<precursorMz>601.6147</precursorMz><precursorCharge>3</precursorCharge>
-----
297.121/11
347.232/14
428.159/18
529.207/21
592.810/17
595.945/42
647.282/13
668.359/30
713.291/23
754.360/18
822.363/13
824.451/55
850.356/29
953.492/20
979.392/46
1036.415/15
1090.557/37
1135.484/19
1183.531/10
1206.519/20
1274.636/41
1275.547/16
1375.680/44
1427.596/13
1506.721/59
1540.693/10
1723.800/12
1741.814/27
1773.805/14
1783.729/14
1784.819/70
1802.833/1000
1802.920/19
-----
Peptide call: GD[Dehydrated]AAMTPSHEGVASYLSK
Estimated confidence: fairly high, 85%
Calculated monoisotopic mass: 1801.8305 Da | Precursor error: -4.6 ppm | Matched intensity: 87% | Backbone bonds with an ion: 11 of 17 | Species: Akkermansia muciniphila | Measured neutral mass: 1801.822 Da
Peaks accounted for: [(1802.833, "parent"), (1506.721, "y14"), (824.451, "y8"), (979.392, "b10"), (1375.680, "y13"), (595.945, "parent-NH3³⁺"), (1274.636, "y12"), (1090.557, "y10"), (668.359, "y6"), (850.356, "b9"), (713.291, "b8"), (529.207, "b6"), (953.492, "y9"), (1206.519, "b13"), (1135.484, "b12"), (428.159, "b5"), (1275.547, "b14-H2O"), (1036.415, "b11"), (347.232, "y3"), (647.282, "b14²⁺"), (297.121, "b4")]

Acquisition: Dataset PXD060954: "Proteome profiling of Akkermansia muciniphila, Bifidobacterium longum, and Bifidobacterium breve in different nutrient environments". The analysed material came from Akkermansia muciniphila ATCC BAA-835. Sample conditions: strain: ATCC BAA-835; treatment: monoculture; medium: BHI base medium; material: cell pellet; time: 24 h. The peptides result from digestion with trypsin. Run on timsTOF Pro.